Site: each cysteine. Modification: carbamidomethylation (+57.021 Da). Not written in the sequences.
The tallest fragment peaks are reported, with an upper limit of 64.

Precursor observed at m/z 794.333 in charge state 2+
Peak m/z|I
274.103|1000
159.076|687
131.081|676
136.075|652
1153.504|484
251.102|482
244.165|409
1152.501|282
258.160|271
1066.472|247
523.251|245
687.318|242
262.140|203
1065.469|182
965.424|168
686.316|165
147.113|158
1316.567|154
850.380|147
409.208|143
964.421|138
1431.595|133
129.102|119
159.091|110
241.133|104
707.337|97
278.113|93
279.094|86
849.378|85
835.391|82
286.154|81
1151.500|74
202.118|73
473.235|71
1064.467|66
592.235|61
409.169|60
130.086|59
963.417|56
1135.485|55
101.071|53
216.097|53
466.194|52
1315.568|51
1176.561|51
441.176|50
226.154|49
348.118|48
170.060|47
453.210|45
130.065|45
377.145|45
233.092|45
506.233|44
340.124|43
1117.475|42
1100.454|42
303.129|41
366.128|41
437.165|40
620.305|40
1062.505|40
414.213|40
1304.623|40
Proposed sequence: SADYSTNYYNFDK
Confidence in the match: confident
Matched intensity: 56%; Cleavages seen: 11 of 12; Neutral mass: 1586.651 Da; Residues the ladder does not order: S1-A2
Ions assigned: 274.103 b3; 159.076 b2; 131.081 a2; 136.075 imm(Y); 251.102 YS internal; 523.251 y4; 262.140 y2; 686.316 y5; 147.113 y1; 409.208 y3; 129.102 y1-H2O; 278.113 NY internal; 849.378 y6; 1151.500 y9; 1064.467 y8; 409.169 a4; 130.086 y1-NH3; 963.417 y7; 216.097 TN internal; 466.194 YSTN internal; 441.176 NYY internal; 348.118 DYS-H2O internal; 377.145 NFD internal; 233.092 YS-H2O internal; 303.129 STN internal; 366.128 DYS internal; 437.165 b4

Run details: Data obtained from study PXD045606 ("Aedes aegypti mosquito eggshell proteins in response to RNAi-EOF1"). The material is from Aedes aegypti aegypti. Aedes aegypti females were injected with dsRNA against eggshell organizing factor 1 (EOF1) or a firefly luciferase control, then blood fed. Eggshells from mature follicles were isolated and their proteins compared by proteomics to find proteins changed by EOF1 knockdown. The proteins had been digested by trypsin. Instrument used: Q Exactive Plus.